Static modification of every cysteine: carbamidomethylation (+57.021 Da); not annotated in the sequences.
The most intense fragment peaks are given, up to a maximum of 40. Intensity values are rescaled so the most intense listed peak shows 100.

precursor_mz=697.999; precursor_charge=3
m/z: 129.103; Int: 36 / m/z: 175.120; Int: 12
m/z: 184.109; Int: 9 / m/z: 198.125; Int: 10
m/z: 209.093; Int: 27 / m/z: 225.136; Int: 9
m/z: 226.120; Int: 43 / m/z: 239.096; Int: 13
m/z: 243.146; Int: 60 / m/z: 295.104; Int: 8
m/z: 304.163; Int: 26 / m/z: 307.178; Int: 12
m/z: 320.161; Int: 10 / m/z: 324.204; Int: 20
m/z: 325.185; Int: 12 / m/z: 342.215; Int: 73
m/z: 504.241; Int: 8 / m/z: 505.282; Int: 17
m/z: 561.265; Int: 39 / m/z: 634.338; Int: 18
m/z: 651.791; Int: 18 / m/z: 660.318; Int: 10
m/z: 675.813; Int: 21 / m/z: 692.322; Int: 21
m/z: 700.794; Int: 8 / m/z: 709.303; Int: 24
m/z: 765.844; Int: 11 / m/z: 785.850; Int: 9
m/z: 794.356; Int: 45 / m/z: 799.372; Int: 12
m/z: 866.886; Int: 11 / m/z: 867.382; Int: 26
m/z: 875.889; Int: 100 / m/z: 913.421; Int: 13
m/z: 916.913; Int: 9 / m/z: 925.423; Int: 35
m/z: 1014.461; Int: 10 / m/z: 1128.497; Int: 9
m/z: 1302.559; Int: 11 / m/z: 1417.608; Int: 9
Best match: LKVYGIDSSNTNTHGAEER picked at isotope +1
How sure: 90%
Calculated monoisotopic mass: 2090.0029 Da; Share of listed intensity explained: 51%; Bond coverage: 14 of 18; Protein: Probable methyltransferase-like protein 25 (METTL25, Q8N6Q8); Position in protein: 198-216; Organism: Homo sapiens; Measured neutral mass: 2090.975 Da (M+1 peak); Stretches of unproven order: L1-K2, T13-H14, A16-E17
Peaks accounted for: 175.120 -> y1; 304.163 -> y2; 320.161 -> internal VYG; 504.241 -> y4; 561.265 -> y5; 651.791 -> y12^2+; 700.794 -> y13-NH3^2+; 709.303 -> y13^2+; 765.844 -> y14^2+; 785.850 -> y15-NH3^2+; 794.356 -> y15^2+; 799.372 -> y7; 866.886 -> y16-H2O^2+; 867.382 -> y16-NH3^2+; 875.889 -> y16^2+; 913.421 -> y8; 916.913 -> y17-NH3^2+; 925.423 -> y17^2+; 1014.461 -> y9; 1128.497 -> y10; 1417.608 -> y13

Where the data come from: Sample: Homo sapiens. The data were collected using HCD fragmentation.